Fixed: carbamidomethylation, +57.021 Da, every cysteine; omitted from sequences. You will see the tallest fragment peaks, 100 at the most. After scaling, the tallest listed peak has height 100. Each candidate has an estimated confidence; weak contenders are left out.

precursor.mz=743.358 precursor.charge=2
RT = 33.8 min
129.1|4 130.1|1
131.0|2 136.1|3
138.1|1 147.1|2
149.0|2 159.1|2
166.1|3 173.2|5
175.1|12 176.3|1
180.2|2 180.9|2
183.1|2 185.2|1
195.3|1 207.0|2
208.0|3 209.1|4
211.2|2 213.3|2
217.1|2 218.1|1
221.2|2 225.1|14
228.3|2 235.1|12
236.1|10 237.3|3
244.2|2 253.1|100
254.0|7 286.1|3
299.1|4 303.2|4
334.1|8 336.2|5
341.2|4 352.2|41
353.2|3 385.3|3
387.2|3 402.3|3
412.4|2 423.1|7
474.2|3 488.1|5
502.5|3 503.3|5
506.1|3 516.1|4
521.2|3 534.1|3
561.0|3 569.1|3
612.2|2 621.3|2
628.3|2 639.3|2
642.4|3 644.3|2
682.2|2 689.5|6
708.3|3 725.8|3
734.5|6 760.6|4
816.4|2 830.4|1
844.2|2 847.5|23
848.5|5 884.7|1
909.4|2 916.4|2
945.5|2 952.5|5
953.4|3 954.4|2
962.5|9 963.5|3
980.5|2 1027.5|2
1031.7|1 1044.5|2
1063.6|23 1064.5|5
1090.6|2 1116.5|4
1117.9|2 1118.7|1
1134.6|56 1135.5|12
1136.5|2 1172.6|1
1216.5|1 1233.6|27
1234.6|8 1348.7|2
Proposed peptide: DHVATDSAWTVQR
Certainty: confident
Close rivals: none in contention
Monoisotopic mass: 1484.7008 Da; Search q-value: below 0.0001; Order not fixed by the main ion series: D1-H2, S7-A8
Interpreted peaks: 175.1 is y1 | 225.1 is a2 | 235.1 is b2-18 | 253.1 is b2 | 303.2 is y2 | 334.1 is b3-18 | 352.2 is b3 | 353.2 is b3+i | 385.3 is y3-17 | 402.3 is y3 | 423.1 is b4 | 503.3 is y4 | 639.3 is b6 | 689.5 is y5 | 708.3 is b7-18 | 734.5 is parent-18^2 | 847.5 is y7 | 848.5 is y7+i | 945.5 is y8-17 | 962.5 is y8 | 963.5 is y8+i | 1063.6 is y9 | 1064.5 is y9+i | 1116.5 is y10-18 | 1134.6 is y10 | 1135.5 is y10+i | 1233.6 is y11 | 1234.6 is y11+i

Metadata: The specimen is from Mycolicibacterium smegmatis. Whole-cell proteomics of Mycobacterium smegmatis wild type and a nagA deletion mutant grown in 7H9 medium to mid-exponential phase. The study asks how loss of the GlcNAc-6-P deacetylase NagA changes cell wall related protein abundance. Proteins were subjected to digestion with trypsin. Instrument of acquisition: Orbitrap Fusion. Expect fragment mass errors of up to 0.5 m/z.